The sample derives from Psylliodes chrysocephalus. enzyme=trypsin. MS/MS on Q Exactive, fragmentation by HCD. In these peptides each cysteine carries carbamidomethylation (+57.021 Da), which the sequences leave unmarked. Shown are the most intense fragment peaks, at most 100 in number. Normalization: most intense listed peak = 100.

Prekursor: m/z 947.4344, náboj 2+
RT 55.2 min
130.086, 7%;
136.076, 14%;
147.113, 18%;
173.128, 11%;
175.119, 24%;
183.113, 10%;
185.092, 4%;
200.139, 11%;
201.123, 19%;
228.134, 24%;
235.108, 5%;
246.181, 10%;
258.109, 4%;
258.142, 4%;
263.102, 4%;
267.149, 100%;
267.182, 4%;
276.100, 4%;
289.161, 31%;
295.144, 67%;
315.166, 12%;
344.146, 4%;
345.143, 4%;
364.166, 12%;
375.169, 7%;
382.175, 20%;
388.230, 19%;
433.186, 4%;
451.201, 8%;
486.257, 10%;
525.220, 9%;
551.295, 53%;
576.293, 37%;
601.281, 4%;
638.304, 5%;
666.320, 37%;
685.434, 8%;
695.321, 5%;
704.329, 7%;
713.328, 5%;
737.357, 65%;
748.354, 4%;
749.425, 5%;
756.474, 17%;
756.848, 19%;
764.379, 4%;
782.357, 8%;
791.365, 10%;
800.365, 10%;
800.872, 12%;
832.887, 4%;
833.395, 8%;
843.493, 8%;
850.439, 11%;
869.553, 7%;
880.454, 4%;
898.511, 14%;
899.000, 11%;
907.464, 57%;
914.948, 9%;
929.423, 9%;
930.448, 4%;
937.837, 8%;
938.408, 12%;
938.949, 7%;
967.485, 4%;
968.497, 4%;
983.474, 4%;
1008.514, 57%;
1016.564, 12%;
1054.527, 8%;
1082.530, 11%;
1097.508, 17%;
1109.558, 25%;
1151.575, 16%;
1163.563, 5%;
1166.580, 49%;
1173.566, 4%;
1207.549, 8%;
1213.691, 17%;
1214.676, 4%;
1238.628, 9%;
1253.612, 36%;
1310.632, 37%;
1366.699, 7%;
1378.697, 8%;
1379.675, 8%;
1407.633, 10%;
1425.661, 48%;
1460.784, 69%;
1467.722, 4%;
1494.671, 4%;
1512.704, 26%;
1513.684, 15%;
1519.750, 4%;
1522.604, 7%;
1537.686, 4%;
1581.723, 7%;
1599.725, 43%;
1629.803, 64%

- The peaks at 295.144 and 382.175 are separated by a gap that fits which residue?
  Observed 87.031, residue mass 87.032, matched to serine (S).

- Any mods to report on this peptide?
  Modified: yes (deamidation on N5).

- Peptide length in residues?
  Peptide length = 18 residues.

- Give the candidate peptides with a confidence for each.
  FFSSN[+0.9840]GSGTTGLADYVNR
Probability correct: 0.99

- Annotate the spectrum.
  136.076 immonium Y, 175.119 y(1)+, 235.108 int(FS), 267.149 a(2)+, 289.161 y(2)+, 295.144 b(2)+, 364.166 b(3)-H2O+, 382.175 b(3)+, 388.230 y(3)+, 451.201 b(4)-H2O+, 551.295 y(4)+, 666.320 y(5)+, 704.329 y(14)-H2O++, 713.328 y(14)++, 737.357 y(6)+, 756.848 y(15)++, 791.365 y(16)-H2O++, 800.365 y(16)++, 800.872 y(16)++ iso1, 850.439 y(7)+, 907.464 y(8)+, 1008.514 y(9)+, 1109.558 y(10)+, 1166.580 y(11)+, 1253.612 y(12)+, 1310.632 y(13)+, 1425.661 y(14)+, 1494.671 y(15)-H2O+, 1512.704 y(15)+, 1581.723 y(16)-H2O+, 1599.725 y(16)+